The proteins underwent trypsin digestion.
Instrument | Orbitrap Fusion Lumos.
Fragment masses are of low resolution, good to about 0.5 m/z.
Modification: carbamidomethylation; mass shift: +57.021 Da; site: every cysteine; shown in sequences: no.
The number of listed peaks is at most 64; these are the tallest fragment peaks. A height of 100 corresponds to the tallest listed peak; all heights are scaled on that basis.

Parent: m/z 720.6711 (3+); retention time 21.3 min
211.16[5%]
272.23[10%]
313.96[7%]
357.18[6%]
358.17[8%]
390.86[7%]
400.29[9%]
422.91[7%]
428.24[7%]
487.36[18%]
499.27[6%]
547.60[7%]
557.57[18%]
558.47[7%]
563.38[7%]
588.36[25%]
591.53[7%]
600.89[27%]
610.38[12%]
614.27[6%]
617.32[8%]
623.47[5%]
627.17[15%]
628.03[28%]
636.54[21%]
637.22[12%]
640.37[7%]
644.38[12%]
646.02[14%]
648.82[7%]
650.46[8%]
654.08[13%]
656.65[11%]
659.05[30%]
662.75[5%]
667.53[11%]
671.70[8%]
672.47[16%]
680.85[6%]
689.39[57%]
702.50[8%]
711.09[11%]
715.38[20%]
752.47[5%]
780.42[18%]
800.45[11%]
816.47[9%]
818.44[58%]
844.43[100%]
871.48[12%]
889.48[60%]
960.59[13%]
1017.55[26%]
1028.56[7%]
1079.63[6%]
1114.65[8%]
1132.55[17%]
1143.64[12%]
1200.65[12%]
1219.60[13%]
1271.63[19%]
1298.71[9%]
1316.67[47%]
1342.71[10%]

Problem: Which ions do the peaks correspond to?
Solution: {"211.16": "b2-NH3", "272.23": "y2", "358.17": "b7++", "400.29": "y3", "422.91": "b8++", "487.36": "y4", "563.38": "b11-H2O++", "588.36": "y5", "600.89": "b12++", "610.38": "y12++", "636.54": "b13++", "644.38": "b6", "659.05": "y13++", "671.70": "b14++", "689.39": "y6", "715.38": "b7", "800.45": "y7-H2O", "816.47": "a8", "818.44": "y7", "844.43": "b8", "871.48": "y8-H2O", "889.48": "y8", "960.59": "y9", "1017.55": "y10", "1028.56": "b10", "1132.55": "y11", "1143.64": "b11", "1200.65": "b12", "1219.60": "y12", "1271.63": "b13", "1316.67": "y13", "1342.71": "b14"}

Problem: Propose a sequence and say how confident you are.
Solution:
* ARPATM(+15.99)AEPSDGAAETTSQPR 99%

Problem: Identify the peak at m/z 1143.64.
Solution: The identity of the m/z 1143.64 peak is b11: the first 11 residues (ARPATMAEPSD), charge 1+.